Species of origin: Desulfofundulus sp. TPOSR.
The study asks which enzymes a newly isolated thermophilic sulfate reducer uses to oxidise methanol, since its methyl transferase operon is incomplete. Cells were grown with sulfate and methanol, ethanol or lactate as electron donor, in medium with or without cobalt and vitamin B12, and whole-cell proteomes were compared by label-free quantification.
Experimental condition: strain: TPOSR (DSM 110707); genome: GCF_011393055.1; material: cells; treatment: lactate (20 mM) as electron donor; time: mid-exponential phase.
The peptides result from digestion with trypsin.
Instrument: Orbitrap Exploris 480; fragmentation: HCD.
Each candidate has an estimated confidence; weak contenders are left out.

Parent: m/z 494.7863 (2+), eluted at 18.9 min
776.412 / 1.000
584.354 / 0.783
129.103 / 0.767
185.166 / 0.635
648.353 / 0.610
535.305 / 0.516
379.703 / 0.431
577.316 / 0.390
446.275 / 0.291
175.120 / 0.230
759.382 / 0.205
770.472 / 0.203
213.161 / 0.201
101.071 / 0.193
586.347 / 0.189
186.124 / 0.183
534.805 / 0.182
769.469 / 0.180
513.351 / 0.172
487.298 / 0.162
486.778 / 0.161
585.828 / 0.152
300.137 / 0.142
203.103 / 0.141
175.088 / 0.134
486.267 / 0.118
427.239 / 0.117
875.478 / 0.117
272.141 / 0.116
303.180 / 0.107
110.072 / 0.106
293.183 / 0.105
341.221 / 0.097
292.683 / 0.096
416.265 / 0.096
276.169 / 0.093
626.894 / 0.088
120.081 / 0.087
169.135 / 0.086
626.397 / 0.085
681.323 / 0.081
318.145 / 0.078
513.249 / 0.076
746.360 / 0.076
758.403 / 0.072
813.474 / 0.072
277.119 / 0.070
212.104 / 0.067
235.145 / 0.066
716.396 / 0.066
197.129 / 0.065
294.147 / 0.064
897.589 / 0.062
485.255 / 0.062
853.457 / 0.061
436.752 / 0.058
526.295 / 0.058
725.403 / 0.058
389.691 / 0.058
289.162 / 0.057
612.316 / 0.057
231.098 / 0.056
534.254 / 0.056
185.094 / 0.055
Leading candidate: LVQAMGITR
Confidence in the match: 99%
PTMs: none
Elemental formula: C42H77N13O12S
Theoretical neutral mass: 987.5535 Da
Cleavages seen: 7 of 8
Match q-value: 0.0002
Protein match: Putative 3-methyladenine DNA glycosylase (SAMN02745219_01379, A0A1M6F6G6)
Position in protein: 137-145
Order not fixed by the main ion series: G6-I7
Explained peaks: 175.120 y1; 276.169 y2; 446.275 y4; 577.316 y5; 289.162 y5 2+; 648.353 y6; 776.412 y7; 875.478 y8; 213.161 b2; 341.221 b3; 758.403 y7-H2O; 759.382 y7-NH3; 379.703 y7-H2O 2+; 185.166 a2; 101.071 imm. Q